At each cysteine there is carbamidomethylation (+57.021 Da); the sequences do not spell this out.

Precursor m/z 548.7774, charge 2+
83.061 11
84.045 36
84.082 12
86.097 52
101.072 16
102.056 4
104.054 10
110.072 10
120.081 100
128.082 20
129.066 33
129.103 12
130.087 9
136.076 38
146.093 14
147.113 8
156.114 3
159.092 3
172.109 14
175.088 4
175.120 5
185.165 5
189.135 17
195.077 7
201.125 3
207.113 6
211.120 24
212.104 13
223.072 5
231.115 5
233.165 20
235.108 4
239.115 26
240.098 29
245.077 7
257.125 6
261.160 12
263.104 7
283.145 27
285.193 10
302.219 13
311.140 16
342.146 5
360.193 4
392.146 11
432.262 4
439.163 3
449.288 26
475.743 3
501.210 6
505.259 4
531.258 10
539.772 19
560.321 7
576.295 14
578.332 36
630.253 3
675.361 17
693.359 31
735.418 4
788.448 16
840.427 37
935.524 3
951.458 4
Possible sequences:
  QQFDEFLR(me) - 90%
Mods: methylation on R8 | Calculated mass: 1095.5349 Da | Cleavages seen: 6 of 7 | Observed mass: 1095.540 Da | Order not shown by the fragments: none
Annotated peaks: immonium E-H2O 84.045 | immonium L/I 86.097 | a(1) 101.072 | immonium E 102.056 | immonium F 120.081 | y(1)-NH3 172.109 | y(1) 189.135 | int(FL-CO) 233.165 | int(FD-CO) 235.108 | b(2)-H2O 239.115 | b(2)-NH3 240.098 | int(DE) 245.077 | b(2) 257.125 | int(FL) 261.160 | int(FD) 263.104 | y(2)-NH3 285.193 | y(2) 302.219 | int(FDE) 392.146 | y(3)-NH3 432.262 | y(3) 449.288 | y(7)-H2O++ 475.743 | b(4)-H2O 501.210 | p-H2O++ 539.772 | y(4)-H2O 560.321 | y(4) 578.332 | b(5)-H2O 630.253 | y(5) 693.359 | y(6) 840.427 | y(7)-NH3 951.458

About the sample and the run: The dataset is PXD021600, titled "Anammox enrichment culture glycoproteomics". Species listed for the study: Candidatus Kuenenia stuttgartensis and Candidatus Brocadia sapporoensis. Experimental condition: material: enrichment culture biomass. The digestion used trypsin. Acquisition details: instrument Q Exactive, fragmentation HCD.